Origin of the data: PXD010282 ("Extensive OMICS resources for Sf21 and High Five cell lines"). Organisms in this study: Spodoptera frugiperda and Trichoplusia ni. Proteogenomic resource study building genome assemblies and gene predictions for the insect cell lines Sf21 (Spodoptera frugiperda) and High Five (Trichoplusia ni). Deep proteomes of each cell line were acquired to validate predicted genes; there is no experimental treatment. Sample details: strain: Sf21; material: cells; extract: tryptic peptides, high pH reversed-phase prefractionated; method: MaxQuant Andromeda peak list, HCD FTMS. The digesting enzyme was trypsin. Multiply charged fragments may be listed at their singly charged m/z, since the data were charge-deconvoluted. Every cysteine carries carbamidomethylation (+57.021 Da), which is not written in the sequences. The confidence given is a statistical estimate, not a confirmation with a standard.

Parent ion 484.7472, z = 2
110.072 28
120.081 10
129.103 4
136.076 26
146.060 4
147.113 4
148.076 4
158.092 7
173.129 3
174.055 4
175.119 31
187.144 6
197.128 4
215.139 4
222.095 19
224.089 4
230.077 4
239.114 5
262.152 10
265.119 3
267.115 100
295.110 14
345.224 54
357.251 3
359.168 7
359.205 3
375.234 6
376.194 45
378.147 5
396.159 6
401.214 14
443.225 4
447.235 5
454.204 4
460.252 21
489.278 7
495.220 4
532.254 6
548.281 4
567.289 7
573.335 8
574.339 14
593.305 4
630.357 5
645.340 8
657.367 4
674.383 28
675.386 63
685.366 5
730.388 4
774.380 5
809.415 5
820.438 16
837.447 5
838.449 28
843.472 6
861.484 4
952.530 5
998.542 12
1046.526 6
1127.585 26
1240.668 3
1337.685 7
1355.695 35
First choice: MYTLDGLR
Estimated confidence: confident
Modified residues: none; Monoisotopic mass: 967.4797 Da; Matched intensity: 38%; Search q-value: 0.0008; Order taken from the database: G6-L7
Matched peaks: 267.115 [a2], 345.224 [y3], 175.119 [y1], 674.383 [y6], 136.076 [Imm-Y], 460.252 [y4], 295.110 [b2], 573.335 [y5], 158.092 [y1-NH3], 396.159 [b3], 837.447 [y7], 378.147 [b3-H2O], 443.225 [y4-NH3]